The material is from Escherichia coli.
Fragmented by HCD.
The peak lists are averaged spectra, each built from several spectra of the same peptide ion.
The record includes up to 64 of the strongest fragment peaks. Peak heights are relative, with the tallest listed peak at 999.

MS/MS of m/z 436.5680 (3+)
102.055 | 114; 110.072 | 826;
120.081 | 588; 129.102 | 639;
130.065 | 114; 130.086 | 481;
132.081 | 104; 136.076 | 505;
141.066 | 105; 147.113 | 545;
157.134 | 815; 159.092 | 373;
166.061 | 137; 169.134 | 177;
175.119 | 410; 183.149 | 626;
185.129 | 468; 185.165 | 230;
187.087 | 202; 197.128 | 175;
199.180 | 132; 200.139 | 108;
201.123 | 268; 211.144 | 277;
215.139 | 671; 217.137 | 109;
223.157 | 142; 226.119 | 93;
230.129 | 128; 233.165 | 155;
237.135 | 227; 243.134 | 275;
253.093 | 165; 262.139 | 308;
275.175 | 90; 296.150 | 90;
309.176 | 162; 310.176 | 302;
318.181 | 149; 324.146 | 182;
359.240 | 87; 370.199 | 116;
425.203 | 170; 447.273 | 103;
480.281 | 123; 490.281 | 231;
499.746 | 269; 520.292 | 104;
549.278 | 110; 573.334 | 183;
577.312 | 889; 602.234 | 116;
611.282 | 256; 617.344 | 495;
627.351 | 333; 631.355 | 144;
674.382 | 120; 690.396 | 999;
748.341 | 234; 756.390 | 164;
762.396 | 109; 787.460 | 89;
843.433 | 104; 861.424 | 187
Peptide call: PLVHLHWYDK
P(correct): 99%
Modified residues: none
Monoisotopic mass: 1306.6822 Da
Share of listed intensity explained: 35%
From protein: N5-carboxyaminoimidazole ribonucleotide synthase (purK, P09029)
Annotated peaks:
102.055 | 114 [none]; 110.072 | 826 [Imm-H];
120.081 | 588 [none]; 129.102 | 639 [y1-H2O];
130.065 | 114 [none]; 130.086 | 481 [y1-NH3];
132.081 | 104 [none]; 136.076 | 505 [Imm-Y];
141.066 | 105 [none]; 147.113 | 545 [y1];
157.134 | 815 [none]; 159.092 | 373 [Imm-W];
166.061 | 137 [none]; 169.134 | 177 [none];
175.119 | 410 [none]; 183.149 | 626 [a2];
185.129 | 468 [none]; 185.165 | 230 [none];
187.087 | 202 [none]; 197.128 | 175 [none];
199.180 | 132 [none]; 200.139 | 108 [none];
201.123 | 268 [none]; 211.144 | 277 [b2];
215.139 | 671 [none]; 217.137 | 109 [none];
223.157 | 142 [none]; 226.119 | 93 [none];
230.129 | 128 [none]; 233.165 | 155 [none];
237.135 | 227 [none]; 243.134 | 275 [none];
253.093 | 165 [none]; 262.139 | 308 [y2];
275.175 | 90 [none]; 296.150 | 90 [none];
309.176 | 162 [none]; 310.176 | 302 [none];
318.181 | 149 [none]; 324.146 | 182 [none];
359.240 | 87 [none]; 370.199 | 116 [none];
425.203 | 170 [y3]; 447.273 | 103 [b4];
480.281 | 123 [none]; 490.281 | 231 [none];
499.746 | 269 [y7^2+]; 520.292 | 104 [none];
549.278 | 110 [y8^2+]; 573.334 | 183 [none];
577.312 | 889 [none]; 602.234 | 116 [HWYD internal];
611.282 | 256 [y4]; 617.344 | 495 [none];
627.351 | 333 [none]; 631.355 | 144 [none];
674.382 | 120 [none]; 690.396 | 999 [none];
748.341 | 234 [y5]; 756.390 | 164 [none];
762.396 | 109 [none]; 787.460 | 89 [none];
843.433 | 104 [none]; 861.424 | 187 [y6]